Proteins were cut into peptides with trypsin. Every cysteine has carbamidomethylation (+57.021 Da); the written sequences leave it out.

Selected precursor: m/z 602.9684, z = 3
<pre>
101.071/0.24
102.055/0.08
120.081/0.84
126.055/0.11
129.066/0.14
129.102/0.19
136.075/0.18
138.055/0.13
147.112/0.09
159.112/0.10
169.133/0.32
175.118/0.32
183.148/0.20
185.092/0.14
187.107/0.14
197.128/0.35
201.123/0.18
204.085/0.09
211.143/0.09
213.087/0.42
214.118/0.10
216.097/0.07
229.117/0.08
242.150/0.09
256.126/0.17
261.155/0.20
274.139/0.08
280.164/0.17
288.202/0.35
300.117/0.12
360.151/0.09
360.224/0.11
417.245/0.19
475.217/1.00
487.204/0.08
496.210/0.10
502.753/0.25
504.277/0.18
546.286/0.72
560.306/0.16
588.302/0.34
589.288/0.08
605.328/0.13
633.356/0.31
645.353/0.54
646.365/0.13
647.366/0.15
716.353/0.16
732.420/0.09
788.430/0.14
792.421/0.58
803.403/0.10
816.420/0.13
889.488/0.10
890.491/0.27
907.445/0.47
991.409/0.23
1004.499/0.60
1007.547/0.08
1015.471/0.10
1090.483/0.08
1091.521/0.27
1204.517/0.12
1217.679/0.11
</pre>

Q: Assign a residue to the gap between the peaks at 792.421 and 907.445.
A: gap=115.024; residue=aspartate (D); residue mass=115.027

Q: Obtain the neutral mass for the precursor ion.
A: 1805.883 Da, where the mass equals 3 times (m/z − 1.00728).

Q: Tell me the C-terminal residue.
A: That is arginine (R).

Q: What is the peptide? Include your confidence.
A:
1) PVYDIQSPDFVEELR	99%

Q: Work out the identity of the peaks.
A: 101.071 (imm(Q)); 102.055 (imm(E)); 120.081 (imm(F)); 136.075 (imm(Y)); 169.133 (a2); 175.118 (y1); 185.092 (SP internal); 197.128 (b2); 201.123 (DI-CO internal); 213.087 (PD internal); 216.097 (QS internal); 229.117 (DI internal); 242.150 (IQ internal); 288.202 (y2); 300.117 (SPD internal); 360.151 (PDF internal); 417.245 (y3); 475.217 (b4); 502.753 (y8^2+); 546.286 (y4); 560.306 (a5); 588.302 (b5); 645.353 (y5); 646.365 (y5 iso1); 716.353 (b6); 792.421 (y6); 907.445 (y7); 1004.499 (y8); 1015.471 (b9); 1091.521 (y9)

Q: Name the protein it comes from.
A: Protein scribble homolog (Scrib, Q80U72, Mus musculus), residues 1595 to 1609; it is shared, with other genes numbering 1.